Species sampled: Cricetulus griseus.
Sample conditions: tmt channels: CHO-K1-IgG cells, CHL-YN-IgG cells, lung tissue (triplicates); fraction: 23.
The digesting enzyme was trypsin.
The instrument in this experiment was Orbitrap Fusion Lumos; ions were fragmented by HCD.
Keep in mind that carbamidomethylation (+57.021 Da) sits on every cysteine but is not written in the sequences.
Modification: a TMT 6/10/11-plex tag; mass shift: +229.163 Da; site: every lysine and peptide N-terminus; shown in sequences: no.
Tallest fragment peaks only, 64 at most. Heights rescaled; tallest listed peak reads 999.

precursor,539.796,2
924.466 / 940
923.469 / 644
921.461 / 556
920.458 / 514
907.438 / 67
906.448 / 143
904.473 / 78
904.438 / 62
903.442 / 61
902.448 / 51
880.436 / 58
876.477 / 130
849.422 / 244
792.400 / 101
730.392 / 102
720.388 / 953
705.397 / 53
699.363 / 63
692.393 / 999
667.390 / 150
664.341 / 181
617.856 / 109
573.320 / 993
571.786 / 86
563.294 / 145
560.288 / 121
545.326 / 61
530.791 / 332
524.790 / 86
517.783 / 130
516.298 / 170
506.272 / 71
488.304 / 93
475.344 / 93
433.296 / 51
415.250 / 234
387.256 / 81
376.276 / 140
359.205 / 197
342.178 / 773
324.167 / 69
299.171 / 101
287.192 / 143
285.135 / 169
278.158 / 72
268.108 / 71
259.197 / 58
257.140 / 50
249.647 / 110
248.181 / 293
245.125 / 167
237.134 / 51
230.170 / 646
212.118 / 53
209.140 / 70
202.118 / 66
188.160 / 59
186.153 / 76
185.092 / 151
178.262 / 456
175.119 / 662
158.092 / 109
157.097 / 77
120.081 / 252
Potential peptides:
1) GQTGFPSR - 0.99
Modifications: only the fixed ones; Molecular formula: C44[13C]4H76N13[15N]O14; Calculated mass: 1077.5770 Da; Intensity explained: 56%; Cleavages seen: 6 of 7; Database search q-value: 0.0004; Source protein: Eukaryotic translation initiation factor 4B (Eif4b, G3IH96); Taxon: Cricetulus griseus; Residues the ladder does not order: P6-S7
Identified fragments: 692.393 a5+; 573.320 b4+; 720.388 b5+; 342.178 y3-NH3+; 175.119 y1+; 230.170 cleaved tag; 530.791 parent-H2O++; 120.081 immonium F; 415.250 b2+; 359.205 y3+; 664.341 y6+; 516.298 b3+; 245.125 y2-NH3+; 185.092 int. PS; 563.294 y5+; 287.192 b1+; 876.477 a7+; 158.092 y1-NH3+; 792.400 y7+; 488.304 a3+; 387.256 a2+; 904.473 b7+; 157.097 int. PS-CO; 506.272 y4+; 545.326 a4+; 259.197 a1+